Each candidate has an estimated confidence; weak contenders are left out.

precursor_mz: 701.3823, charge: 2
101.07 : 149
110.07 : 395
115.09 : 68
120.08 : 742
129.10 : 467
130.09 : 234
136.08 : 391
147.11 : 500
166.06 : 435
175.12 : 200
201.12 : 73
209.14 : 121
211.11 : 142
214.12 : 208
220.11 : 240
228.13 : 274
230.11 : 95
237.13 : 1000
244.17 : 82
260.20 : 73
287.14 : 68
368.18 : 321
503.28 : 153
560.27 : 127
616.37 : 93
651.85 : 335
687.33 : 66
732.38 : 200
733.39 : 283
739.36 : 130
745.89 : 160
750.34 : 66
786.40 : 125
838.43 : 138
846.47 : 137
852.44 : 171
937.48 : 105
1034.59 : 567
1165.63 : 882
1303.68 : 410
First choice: VHMGYVVLGDALK
Assignment confidence: 99%
Formula: C64H104N16O17S
Precursor mass error: +1.0 ppm
Explained intensity: 55%
Cleavages seen: 8 of 12
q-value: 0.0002
Assigned peaks:
110.07 immonium H
129.10 y1-H2O
130.09 y1-NH3
136.08 immonium Y
147.11 y1
209.14 a2
237.13 b2
260.20 y2
368.18 b3
503.28 y5
616.37 y6
651.85 y12++
687.33 b6
786.40 b7
1034.59 y10
1165.63 y11

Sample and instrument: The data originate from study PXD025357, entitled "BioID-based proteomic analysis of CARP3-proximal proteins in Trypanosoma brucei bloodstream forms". In terms of species, the sample is from Trypanosoma brucei. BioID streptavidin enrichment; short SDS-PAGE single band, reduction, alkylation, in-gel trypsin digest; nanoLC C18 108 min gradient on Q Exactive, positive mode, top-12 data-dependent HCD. Proteins were proteolysed with trypsin. The peptides were measured on Q Exactive. The software merged each recognised isotope cluster into one peak at charge 1.